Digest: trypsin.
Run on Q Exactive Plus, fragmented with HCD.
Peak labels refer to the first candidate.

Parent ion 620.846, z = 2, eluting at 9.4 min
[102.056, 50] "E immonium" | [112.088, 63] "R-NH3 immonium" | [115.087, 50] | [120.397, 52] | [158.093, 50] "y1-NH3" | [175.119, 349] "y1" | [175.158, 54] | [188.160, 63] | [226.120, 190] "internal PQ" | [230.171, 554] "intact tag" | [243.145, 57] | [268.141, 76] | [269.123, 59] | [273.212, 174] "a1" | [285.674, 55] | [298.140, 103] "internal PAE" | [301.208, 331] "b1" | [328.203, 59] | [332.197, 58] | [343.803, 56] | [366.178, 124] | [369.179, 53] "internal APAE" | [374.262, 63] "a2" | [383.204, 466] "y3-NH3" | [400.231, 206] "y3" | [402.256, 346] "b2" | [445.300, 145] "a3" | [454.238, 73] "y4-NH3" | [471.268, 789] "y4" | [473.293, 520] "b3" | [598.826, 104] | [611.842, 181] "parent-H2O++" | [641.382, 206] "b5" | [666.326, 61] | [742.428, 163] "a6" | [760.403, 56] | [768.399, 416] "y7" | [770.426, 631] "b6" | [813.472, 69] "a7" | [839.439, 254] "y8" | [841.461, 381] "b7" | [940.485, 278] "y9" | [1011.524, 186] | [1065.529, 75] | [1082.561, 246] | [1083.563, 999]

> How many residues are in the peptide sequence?
Length: 10 residues.

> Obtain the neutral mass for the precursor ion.
Subtract 1.00728 from the m/z and multiply the result by 2: 1239.677 Da.

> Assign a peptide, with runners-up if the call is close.
1. [TMT6plex]-ATAPAEAPQR, almost certain, 99%

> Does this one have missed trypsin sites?
None present.

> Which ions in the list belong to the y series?
y1, y3, y4, y7, y8 and y9.